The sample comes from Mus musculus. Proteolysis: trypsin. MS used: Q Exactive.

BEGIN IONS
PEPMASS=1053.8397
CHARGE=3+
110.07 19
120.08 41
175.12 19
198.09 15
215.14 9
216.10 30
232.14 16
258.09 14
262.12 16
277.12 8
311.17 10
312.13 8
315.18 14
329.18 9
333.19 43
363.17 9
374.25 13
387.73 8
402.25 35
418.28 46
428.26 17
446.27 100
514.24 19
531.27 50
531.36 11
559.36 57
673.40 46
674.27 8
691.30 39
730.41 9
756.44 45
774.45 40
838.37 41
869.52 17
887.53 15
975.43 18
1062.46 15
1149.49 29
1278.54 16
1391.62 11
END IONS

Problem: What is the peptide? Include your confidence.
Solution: (+144.10)-STLINTLFNTNFEELESSHFC(+57.02)PC(+57.02)VR
Posterior probability: 99%

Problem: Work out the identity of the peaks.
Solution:
* 446.27 = b3
* 559.36 = b4
* 531.27 = y4
* 418.28 = a3
* 673.40 = b5
* 756.44 = b6-H2O
* 333.19 = b2
* 838.37 = y6
* 120.08 = immonium F
* 774.45 = b6
* 691.30 = y5
* 216.10 = internal-NT
* 1149.49 = y9
* 110.07 = immonium H
* 175.12 = y1
* 514.24 = y4-NH3
* 975.43 = y7
* 869.52 = b7-H2O
* 428.26 = b3-H2O
* 232.14 = b1
* 262.12 = internal-FN
* 1278.54 = y10
* 887.53 = b7
* 198.09 = internal-NT-H2O
* 1062.46 = y8
* 258.09 = internal-C(+57.02)P
* 315.18 = b2-H2O
* 531.36 = a4
* 1391.62 = y11
* 311.17 = internal-INT-H2O
* 329.18 = internal-INT
* 215.14 = internal-TL
* 363.17 = internal-FNT
* 674.27 = y5-NH3
* 277.12 = internal-FE
* 312.13 = internal-SSH

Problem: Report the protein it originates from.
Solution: Septin-10 (Septin10, Q8C650), residues 53 to 77.